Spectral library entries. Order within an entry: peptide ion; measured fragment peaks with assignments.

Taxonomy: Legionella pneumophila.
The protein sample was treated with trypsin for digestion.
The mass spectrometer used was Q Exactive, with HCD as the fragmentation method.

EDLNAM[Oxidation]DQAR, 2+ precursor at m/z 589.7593
102.055 25 a1+
110.071 9
129.102 9
155.082 9
158.092 10 y1-NH3+
173.092 9
175.119 40 y1+
181.061 11
183.113 16
186.087 5 int(NA)
199.071 28
201.123 18 int(DL-CO)
211.107 5
213.289 19
213.296 10
213.300 7
217.082 18 a2+
227.066 39 b2-H2O+
228.134 31 int(LN)
229.118 10 int(DL)
245.077 95 b2+
246.156 45 y2+
294.144 14
302.366 19
312.155 17
330.165 6 a3+
340.150 23 b3-H2O+
343.161 7 int(DLN)
354.160 7 y6++
357.187 8 y3-NH3+
358.161 12 b3+
374.214 52 y3+
391.161 14
409.171 26
427.212 8
436.182 6
454.191 9 b4-H2O+
455.176 10 b4-NH3+
462.198 5
467.724 7 y8++
472.217 9 y4-NH3+
477.241 8
480.208 6
489.241 90 y4+
525.230 29
540.241 13
563.246 9
572.278 42 y5-CH4SO+
620.300 12
636.277 86 y5+
643.316 65 y6-CH4SO+
707.314 100 y6+
717.299 15
740.332 18
749.341 16
757.358 63 y7-CH4SO+
768.326 7
804.330 25 y7-NH3+
821.357 88 y7+
832.325 17
848.408 9
870.443 17 y8-CH4SO+
934.440 17 y8+
1060.438 13
Probability correct: 0.99

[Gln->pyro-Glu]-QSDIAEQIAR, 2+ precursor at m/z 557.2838
101.072 3 imm. Q
102.056 4 imm. E
110.072 8
115.087 4
120.081 7
129.103 5
132.102 3
136.076 5
147.077 3
147.113 3
157.134 8 int(IA-CO)
158.093 3 y1-NH3+
159.092 4
175.119 17 y1+
182.082 3
183.113 4
185.129 6 int(IA)
185.165 3
191.118 4
197.129 4
199.072 3 b2+
201.087 6 int(AE)
201.124 16 int(DI-CO)
212.541 5
215.139 21
216.098 6
219.113 3
229.119 3 int(DI)
229.130 3 y2-NH3+
239.114 5
243.134 13
246.157 19 y2+
258.109 7 int(EQ)
284.136 14
296.088 4 b3-H2O+
302.114 3
314.099 8 b3+
329.146 5 int(AEQ)
329.182 5
358.162 6
359.241 13 y3+
381.177 6
385.184 7
387.224 4
399.188 47 a4+
427.183 24 b4+
456.221 9
469.289 3 y4-H2O+
470.273 4 y4-NH3+
487.300 29 y4+
498.220 10 b5+
498.341 8
569.305 7
589.277 11
598.332 4 y5-H2O+
616.343 50 y5+
669.370 4 y6-H2O+
670.351 3 y6-NH3+
687.380 100 y6+
726.452 5
755.385 4
789.395 3
870.412 8
999.454 3
Probability correct: 0.99

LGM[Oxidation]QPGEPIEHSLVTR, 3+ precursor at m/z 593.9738
101.071 8 imm. Q
102.055 5 imm. E
110.072 10 imm. H
120.048 5
124.039 6
129.102 8
141.066 5
143.118 5 a2+
147.113 4
155.081 13 int(PG)
165.069 18
171.113 10 b2+
173.128 7 int(SL-CO)
175.119 7 y1+
183.149 12 int(PI-CO)
187.071 9 int(GE)
188.037 6
201.123 4 int(SL)
205.064 12 int(GM[Oxidation])
211.144 5 int(PI)
212.103 6
212.470 5
215.139 13 int(IE-CO)
243.134 15 int(IE)
254.150 4 b3-CH4SO+
256.129 4
269.124 7
276.101 16 int(M[Oxidation]Q)
276.166 5 y2+
279.137 7
284.124 25 int(PGE)
318.148 20 b3+
333.122 12 int(GM[Oxidation]Q)
335.174 22
340.186 6 int(EPI)
348.155 5
356.708 8 y6++
373.208 5
375.235 6 y3+
381.176 4 int(PGEP)
382.208 6 b4-CH4SO+
446.206 9 b4+
482.256 5
488.319 7 y4+
517.293 5 y9-H2O++
525.593 6
526.298 62 y9++
566.965 4
575.351 23 y5+
581.814 9 y10-H2O++
619.330 12 y11++
658.851 6 y12-H2O++
667.857 100 y12++
712.410 26 y6+
719.409 6
722.881 20 y13-H2O++
723.376 28 y13-NH3++
814.467 12
841.452 25 y7+
943.510 5
954.536 5 y8+
1051.589 41 y9+
1237.653 5 y11+
1334.706 5 y12+
Probability correct: 0.99

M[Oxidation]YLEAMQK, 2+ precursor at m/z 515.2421
101.072 22 imm. Q
102.056 14 imm. E
104.053 15 imm. M
110.072 22
115.087 20
120.081 35
129.103 66 y1-H2O+
130.087 40 y1-NH3+
133.061 90
136.076 56 imm. Y
143.082 26
143.118 23
147.113 60 y1+
155.082 15
159.092 14
166.054 28
171.113 18
173.129 16
175.119 22
186.124 26
187.072 19
188.071 18
199.181 17
204.098 20
213.087 15
213.322 16
214.119 19
219.113 47
229.155 97
234.124 15
240.135 14
257.161 16 y2-H2O+
258.145 37 y2-NH3+
262.119 17
262.140 14
275.172 28 y2+
277.086 19
283.112 100 a2+
287.139 17
302.364 21
311.106 33 b2+
314.171 16 int(LEA)
360.192 17 y6++
406.212 24 y3+
408.226 14
424.191 23 b3+
457.253 17
477.250 41 y4+
480.258 23
483.243 34 p-CH4SO++
560.273 13 b5-CH4SO+
575.279 20
588.283 19 y5-H2O+
604.322 26
606.293 60 y5+
654.395 29
660.369 26
688.364 15
718.393 19
719.376 86 y6+
751.448 16
800.203 16
882.444 19 y7+
892.427 26
Probability correct: 0.99

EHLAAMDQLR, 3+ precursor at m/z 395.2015
101.071 6 imm. Q
104.053 57 imm. M
110.072 16 imm. H
120.081 100
129.102 18
130.086 6
132.102 8
133.061 5
136.076 10
147.113 6
158.092 6 y1-NH3+
166.086 64
169.097 7
173.128 12
175.119 35 y1+
185.165 21
197.165 6
201.123 10
207.113 7
213.160 11
213.463 14
227.624 8
233.165 49
235.107 7
244.093 8
249.098 14 b2-H2O+
251.150 5
253.118 28
256.129 9
261.160 12
267.109 26 b2+
267.116 6
288.203 24 y2+
302.362 13
338.180 6
339.202 6
350.182 9
352.234 9
353.218 7
362.182 13 b3-H2O+
370.244 20
380.192 21 b3+
399.235 21 y3-NH3+
403.197 11
415.230 5
416.261 37 y3+
421.206 9
433.219 17 b4-H2O+
451.230 23 b4+
472.288 8
494.272 11 a5+
504.256 11 b5-H2O+
513.277 6 y4-H2O+
514.262 10 y4-NH3+
522.267 48 b5+
529.276 11
529.309 90
531.288 68 y4+
538.334 22
607.356 9
625.367 19
653.305 6 b6+
662.328 7 y5+
676.378 41
Probability correct: 0.99

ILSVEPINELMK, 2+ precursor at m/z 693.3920
102.056 8 imm. E
110.072 5
120.081 38
129.103 10 y1-H2O+
136.076 20
147.113 9 y1+
159.113 24 int(SV-CO)
165.055 9
166.087 8
182.082 39
187.108 28 int(SV)
187.145 6
188.071 8
199.181 96 a2+
201.124 14 int(LS)
205.098 9
212.103 6
212.149 10
212.158 5
212.164 9
212.169 6
215.103 5
215.139 11 int(EL-CO)
223.108 5
227.176 50 b2+
229.119 11 int(VE)
234.124 24
239.103 7
243.134 11 int(EL)
262.119 13
269.114 25
278.154 5 y2+
282.182 9
283.140 6
286.177 8
296.197 27 b3-H2O+
302.366 12
314.208 18 b3+
316.151 11 int(SVE)
357.178 9 int(INE)
367.271 7
391.238 7 y3+
395.266 8 b4-H2O+
397.184 14
409.188 19
422.734 6 y7++
429.235 10 int(LSVE)
454.230 11 int(EPIN)
480.225 6
504.253 6
510.268 7
520.281 7 y4+
565.263 6
567.315 13 int(PINEL)
619.281 8
634.324 15 y5+
690.318 12
789.388 7
844.462 100 y7+
955.493 11 y8-H2O+
973.504 33 y8+
1072.573 13 y9+
1159.605 64 y10+
1272.687 5 y11+
Probability correct: 0.99